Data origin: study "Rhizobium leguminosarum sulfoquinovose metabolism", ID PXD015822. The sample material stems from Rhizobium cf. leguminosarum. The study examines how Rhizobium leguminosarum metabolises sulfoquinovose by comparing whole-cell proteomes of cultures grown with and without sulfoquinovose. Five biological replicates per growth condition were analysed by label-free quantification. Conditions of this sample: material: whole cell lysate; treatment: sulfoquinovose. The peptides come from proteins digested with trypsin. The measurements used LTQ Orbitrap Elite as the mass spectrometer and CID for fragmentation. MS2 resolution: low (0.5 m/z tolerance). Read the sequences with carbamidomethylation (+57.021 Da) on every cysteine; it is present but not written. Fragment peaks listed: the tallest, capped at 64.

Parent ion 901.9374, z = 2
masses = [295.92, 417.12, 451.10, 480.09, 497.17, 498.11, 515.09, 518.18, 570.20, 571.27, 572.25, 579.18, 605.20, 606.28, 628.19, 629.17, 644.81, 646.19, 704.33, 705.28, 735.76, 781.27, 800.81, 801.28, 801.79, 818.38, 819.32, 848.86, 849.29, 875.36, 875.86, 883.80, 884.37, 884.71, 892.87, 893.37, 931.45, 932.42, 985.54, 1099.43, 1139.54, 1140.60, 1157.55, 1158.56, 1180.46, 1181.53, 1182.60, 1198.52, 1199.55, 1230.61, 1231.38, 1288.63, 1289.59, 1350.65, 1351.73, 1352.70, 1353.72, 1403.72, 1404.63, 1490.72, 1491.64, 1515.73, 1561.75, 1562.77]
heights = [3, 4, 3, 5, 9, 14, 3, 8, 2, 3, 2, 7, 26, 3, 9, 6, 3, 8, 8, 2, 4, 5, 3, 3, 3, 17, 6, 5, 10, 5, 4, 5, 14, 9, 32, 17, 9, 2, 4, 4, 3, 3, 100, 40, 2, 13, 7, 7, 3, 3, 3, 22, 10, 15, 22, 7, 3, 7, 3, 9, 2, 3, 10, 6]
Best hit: QIASDMPELNVSTGAGGR
Match confidence: 99%
Elemental formula: C73H123N23O28S
Theoretical neutral mass: 1801.8629 Da
Precursor error: -1.4 ppm
Backbone bonds with an ion: 11 of 17
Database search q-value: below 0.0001
Residues whose order the peaks leave open: Q1-I2, P7-E8, G14-R18
Assigned peaks:
1157.55	y12
1158.56	y12 M+1
892.87	parent-H2O++
605.20	y7
1288.63	y13
818.38	y9
498.11	b5-NH3
1181.53	b11-NH3
1289.59	y13 M+1
1561.75	y16
931.45	y10
1490.72	y15
628.19	b6-H2O
497.17	b5-H2O
704.33	y8
518.18	y6
646.19	b6
1182.60	b11-NH3 M+1
1198.52	b11
579.18	y12++
1403.72	y14
819.32	y9 M+1
1562.77	y16 M+1
781.27	y16++
417.12	y5
985.54	b9
1099.43	b10
1140.60	y12-NH3
515.09	b5
1199.55	b11 M+1
1139.54	y12-H2O
606.28	y7 M+1
801.28	y9-NH3
644.81	y13++
1404.63	y14 M+1
705.28	y8 M+1
1180.46	b11-H2O
1491.64	y15 M+1
932.42	y10 M+1